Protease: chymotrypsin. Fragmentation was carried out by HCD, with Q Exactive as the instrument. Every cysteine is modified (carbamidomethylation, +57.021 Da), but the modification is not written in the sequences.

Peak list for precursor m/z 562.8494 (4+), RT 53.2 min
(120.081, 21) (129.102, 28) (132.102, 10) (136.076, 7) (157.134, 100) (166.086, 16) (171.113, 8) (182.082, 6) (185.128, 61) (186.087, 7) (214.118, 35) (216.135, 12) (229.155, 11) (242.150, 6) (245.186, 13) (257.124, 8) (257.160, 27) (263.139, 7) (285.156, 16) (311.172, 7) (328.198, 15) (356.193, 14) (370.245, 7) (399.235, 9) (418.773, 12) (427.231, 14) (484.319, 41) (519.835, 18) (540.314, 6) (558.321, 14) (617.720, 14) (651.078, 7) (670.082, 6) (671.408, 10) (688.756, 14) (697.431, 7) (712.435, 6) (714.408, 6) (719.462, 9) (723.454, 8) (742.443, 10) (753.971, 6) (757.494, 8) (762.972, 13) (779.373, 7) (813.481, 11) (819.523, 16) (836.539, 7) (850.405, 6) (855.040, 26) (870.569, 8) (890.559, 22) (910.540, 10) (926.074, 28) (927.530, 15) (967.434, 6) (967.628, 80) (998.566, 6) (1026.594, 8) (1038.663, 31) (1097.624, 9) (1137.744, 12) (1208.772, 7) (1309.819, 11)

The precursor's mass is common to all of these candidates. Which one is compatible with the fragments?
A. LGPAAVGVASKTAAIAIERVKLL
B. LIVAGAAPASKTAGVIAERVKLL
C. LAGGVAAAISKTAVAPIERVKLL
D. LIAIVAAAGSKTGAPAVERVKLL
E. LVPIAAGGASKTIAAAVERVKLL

C (LAGGVAAAISKTAVAPIERVKLL). Matched b and y ions: 6 for A, 4 for B, 23 for C, 4 for D and 4 for E.

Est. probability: 0.99
Fragment assignments: [(132.102, "y1"), (157.134, "a2"), (171.113, "internal VA"), (185.128, "b2"), (186.087, "internal AGG"), (214.118, "internal GGV"), (216.135, "internal SK"), (242.150, "b3"), (245.186, "y2"), (285.156, "internal AGGV"), (370.245, "y6-H2O^2"), (399.235, "internal IER"), (484.319, "y8^2"), (519.835, "y9^2"), (540.314, "b7"), (617.720, "y18^3"), (688.756, "y21^3"), (712.435, "y22^3"), (719.462, "y13^2"), (723.454, "internal PIERVK"), (753.971, "y14-H2O^2"), (757.494, "y6"), (762.972, "y14^2"), (819.523, "y15^2"), (855.040, "y16^2"), (870.569, "y7"), (890.559, "y17^2"), (926.074, "y18^2"), (967.628, "y8"), (1038.663, "y9"), (1137.744, "y10"), (1208.772, "y11"), (1309.819, "y12")]